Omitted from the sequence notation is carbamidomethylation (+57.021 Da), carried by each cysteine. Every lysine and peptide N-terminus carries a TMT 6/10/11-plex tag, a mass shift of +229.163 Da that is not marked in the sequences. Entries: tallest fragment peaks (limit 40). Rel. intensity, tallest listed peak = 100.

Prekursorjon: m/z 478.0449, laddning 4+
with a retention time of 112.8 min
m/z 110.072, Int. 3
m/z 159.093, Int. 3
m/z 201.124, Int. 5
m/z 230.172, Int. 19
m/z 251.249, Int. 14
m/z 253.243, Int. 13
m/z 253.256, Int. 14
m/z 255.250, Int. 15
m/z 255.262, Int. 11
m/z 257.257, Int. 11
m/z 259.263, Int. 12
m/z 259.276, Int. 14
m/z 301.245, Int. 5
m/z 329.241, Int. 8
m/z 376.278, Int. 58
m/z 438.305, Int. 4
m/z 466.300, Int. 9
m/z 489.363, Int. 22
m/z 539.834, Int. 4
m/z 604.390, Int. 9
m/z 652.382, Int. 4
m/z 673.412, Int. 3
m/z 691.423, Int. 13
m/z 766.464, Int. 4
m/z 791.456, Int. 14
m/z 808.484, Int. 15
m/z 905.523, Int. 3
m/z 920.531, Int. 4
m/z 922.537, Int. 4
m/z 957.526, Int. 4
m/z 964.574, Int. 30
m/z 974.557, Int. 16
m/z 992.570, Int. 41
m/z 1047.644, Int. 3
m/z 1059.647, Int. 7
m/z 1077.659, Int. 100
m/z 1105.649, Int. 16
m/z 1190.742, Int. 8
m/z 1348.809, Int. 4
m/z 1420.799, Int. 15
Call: VHWRPSIISDLK
Est. probability: 99%
Modified residues: only the fixed ones; Mass error: +8.1 ppm; Bond coverage: 10 of 11; Order taken from the database: P5-S6
Fragment matches:
376.278 → y1
489.363 → y2
604.390 → y3
691.423 → y4
329.241 → b1
466.300 → b2
652.382 → b3
808.484 → b4
992.570 → b6
1105.649 → b7
1420.799 → b10
673.412 → y4-H2O
791.456 → b4-NH3
974.557 → b6-H2O
301.245 → a1
438.305 → a2
964.574 → a6
1077.659 → a7
201.124 → int SI
110.072 → imm. H
159.093 → imm. W
230.172 → intact tag

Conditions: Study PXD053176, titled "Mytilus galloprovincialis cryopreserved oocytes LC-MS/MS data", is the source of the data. The biological material was derived from Mytilus galloprovincialis. Sample details: material: oocytes; multiplexed conditions: seawater control, DMSO 1.5 M, ethylene glycol 1.5 M, each cryoprotectant with flash freezing or monitored slow freezing; fraction: 8. Digestion protease: trypsin. Data were collected on LTQ Orbitrap Elite.